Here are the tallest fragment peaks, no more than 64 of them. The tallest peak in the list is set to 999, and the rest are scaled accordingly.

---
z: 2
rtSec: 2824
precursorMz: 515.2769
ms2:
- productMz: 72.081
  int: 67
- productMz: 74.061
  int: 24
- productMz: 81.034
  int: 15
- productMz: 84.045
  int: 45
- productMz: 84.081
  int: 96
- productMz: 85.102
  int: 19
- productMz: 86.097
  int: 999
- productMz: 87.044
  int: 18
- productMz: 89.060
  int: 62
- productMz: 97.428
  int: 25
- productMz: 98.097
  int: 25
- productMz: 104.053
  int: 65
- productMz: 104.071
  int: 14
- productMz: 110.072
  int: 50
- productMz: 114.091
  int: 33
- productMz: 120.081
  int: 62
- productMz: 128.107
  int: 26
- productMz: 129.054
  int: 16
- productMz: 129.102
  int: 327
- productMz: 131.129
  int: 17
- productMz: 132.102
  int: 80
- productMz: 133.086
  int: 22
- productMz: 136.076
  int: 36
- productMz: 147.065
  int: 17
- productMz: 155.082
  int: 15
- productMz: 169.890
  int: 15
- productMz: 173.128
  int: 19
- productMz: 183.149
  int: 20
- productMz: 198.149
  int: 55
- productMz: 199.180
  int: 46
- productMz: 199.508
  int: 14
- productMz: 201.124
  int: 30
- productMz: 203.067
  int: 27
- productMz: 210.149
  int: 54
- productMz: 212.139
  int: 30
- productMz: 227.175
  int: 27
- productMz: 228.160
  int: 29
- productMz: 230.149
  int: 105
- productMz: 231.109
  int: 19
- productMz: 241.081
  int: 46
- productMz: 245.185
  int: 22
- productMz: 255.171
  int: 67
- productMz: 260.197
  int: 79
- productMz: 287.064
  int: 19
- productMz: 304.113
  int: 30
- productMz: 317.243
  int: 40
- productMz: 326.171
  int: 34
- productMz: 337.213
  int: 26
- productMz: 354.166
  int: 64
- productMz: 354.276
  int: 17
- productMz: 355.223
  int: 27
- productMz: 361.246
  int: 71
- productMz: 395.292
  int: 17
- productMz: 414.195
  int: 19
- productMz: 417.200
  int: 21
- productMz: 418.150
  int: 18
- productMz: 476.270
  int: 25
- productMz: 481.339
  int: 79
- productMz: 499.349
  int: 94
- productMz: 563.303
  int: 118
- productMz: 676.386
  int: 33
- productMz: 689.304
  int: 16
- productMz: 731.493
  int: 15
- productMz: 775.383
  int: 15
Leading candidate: [-17.0265]-QELLSDTKL (confidence 0.99)
PTMs: cyclisation to pyroglutamate on the N-terminus; Chemical formula: C45H76N10O17; Monoisotopic mass: 1028.5390 Da; Precursor mass error: +0.2 ppm; Intensity explained: 57%; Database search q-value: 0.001; From protein: ATP-binding cassette sub-family F member 2 (ABCF2, Q9UG63); Residues whose order the peaks leave open: Q1-E2
Peak annotations:
  74.06 immonium T
  84.05 a1
  84.08 immonium K-NH3
  86.10 immonium L/I
  114.09 y1-H2O
  132.10 y1
  173.13 internal-LS-CO
  199.18 internal-LL-CO
  201.12 internal-LS
  203.07 internal-SD
  212.14 internal-TK-H2O
  227.18 internal-LL
  230.15 internal-TK
  241.08 b2
  260.20 y2
  304.11 internal-SDT
  326.17 a3
  354.17 b3
  361.25 y3
  417.20 internal-LSDT
  476.27 y4
  563.30 y5
  676.39 y6

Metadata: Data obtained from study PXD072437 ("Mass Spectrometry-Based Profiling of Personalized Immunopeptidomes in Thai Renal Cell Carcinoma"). The sample originates from Homo sapiens. Sample details: material: kidney tumour tissue; clinical group: renal cell carcinoma; extract: HLA class I immunopeptides (W6/32 immunoprecipitation); fraction: 3. The peptides were measured without protease digestion. The instrument in this experiment was Q Exactive HF.